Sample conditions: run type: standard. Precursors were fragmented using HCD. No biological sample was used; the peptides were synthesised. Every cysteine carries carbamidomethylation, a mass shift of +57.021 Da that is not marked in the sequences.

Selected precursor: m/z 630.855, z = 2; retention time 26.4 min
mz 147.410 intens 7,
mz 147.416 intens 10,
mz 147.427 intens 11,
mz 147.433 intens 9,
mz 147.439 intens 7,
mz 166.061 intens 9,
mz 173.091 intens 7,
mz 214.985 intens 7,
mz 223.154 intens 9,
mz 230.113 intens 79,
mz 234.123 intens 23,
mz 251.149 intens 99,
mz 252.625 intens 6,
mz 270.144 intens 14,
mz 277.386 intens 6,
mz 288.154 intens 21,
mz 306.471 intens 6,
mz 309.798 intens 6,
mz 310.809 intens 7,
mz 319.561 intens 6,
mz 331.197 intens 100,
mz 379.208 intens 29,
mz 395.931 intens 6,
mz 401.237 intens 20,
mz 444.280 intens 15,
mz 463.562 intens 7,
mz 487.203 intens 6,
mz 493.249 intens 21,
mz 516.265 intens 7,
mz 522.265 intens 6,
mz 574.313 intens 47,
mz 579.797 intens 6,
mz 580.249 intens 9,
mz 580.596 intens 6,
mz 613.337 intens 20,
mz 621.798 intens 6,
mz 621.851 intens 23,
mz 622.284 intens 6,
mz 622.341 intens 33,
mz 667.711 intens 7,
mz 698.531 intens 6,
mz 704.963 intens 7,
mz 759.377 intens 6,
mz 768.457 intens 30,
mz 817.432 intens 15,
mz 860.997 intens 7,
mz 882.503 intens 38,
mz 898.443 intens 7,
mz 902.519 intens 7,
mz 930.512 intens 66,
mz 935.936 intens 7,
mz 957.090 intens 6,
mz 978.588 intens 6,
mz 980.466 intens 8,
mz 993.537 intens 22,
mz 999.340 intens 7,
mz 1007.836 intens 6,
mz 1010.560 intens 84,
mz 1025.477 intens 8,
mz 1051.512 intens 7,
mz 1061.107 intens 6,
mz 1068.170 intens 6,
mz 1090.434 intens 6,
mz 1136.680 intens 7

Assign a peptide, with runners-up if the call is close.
{"LHQNPNLLPSK": "confident"}

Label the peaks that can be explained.
223.15 a(2), 251.15 b(2), 331.20 y(3), 379.21 b(3), 444.28 y(4), 493.25 b(4), 574.31 y(10)++, 621.85 precursor-H2O++, 622.34 precursor-NH3++, 768.46 y(7), 817.43 b(7), 882.50 y(8), 902.52 a(8), 930.51 b(8), 993.54 y(9)-NH3, 1010.56 y(9)

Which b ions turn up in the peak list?
b2, b3, b4, b7 and b8.